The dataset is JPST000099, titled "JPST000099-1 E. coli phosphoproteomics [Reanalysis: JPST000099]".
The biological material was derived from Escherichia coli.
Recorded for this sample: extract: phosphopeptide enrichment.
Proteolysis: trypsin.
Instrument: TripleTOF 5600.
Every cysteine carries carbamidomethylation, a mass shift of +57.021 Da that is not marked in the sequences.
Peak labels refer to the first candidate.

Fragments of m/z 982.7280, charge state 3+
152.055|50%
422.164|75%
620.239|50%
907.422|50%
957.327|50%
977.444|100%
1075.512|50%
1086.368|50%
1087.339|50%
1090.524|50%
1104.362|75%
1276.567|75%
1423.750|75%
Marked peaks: 422.164: y3 +CDK, 977.444: y9, 1090.524: y10 +L, 1276.567: y12 +AD, 1104.362: b9, 957.327: b8-H2O, 1086.368: b9-H2O, 1087.339: b9-NH3
Candidate: NWEEDDGEEYCTAAADLADAQAVCDK
Match confidence: 60%
Lower-ranked matches: none